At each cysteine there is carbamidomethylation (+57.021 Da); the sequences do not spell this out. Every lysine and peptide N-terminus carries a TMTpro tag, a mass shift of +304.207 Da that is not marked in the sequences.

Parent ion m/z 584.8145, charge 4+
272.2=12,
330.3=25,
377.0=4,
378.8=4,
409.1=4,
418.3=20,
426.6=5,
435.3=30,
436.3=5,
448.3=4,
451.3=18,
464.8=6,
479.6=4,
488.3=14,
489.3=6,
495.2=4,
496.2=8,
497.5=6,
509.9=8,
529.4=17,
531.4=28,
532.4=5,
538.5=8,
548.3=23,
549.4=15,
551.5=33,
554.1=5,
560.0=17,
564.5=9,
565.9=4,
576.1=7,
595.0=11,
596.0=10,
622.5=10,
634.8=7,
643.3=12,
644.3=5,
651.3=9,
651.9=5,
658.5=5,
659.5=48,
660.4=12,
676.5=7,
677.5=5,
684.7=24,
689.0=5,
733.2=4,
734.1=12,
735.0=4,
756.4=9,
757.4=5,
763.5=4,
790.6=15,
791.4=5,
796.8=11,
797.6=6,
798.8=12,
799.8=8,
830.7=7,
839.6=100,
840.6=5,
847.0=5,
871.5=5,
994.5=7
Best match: LLQPDFQPVCASQLYPR, probability 0.99
PTMs: only the fixed ones; Formula: C100[13C]7H167N25[15N]2O29S; Precursor error: -1.3 ppm; Protein's organism: Homo sapiens; Observed mass: 2335.229 Da
Fragment ions:
272.2,y2 +PR
435.3,y3 +Y
548.3,y4 +L
676.5,y5 +Q
763.5,y6 +S
994.5,y8 +CA
839.6,y14²⁺
418.3,b1 +L
531.4,b2 +L
659.5,b3 +Q
756.4,b4 +P
871.5,b5 +D
622.5,b8²⁺ +FQP
436.3,y3 iso1
532.4,b2 iso1
660.4,b3 iso1
757.4,b4 iso1

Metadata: Species sampled: Homo sapiens. Proteome integral solubility alteration (PISA) thermal stability assays were used to find proteins whose thermostability changes with calcium, across human cell lysate, yeast lysate and mouse mitochondria. In these runs, HEK293T lysates treated with EGTA, calcium, magnesium or calcium plus magnesium were heated over a 42-62 °C gradient, and the soluble fractions were TMTpro-multiplexed and fractionated. Conditions of this sample: strain: HEK293T; material: cell lysate, soluble fraction after heating; treatment: thermal gradient 42-62 °C (PISA); fraction: 2. The proteins underwent trypsin digestion. Measured on Orbitrap Eclipse (CID). Fragments were measured at unit resolution, so match them within 0.5 m/z.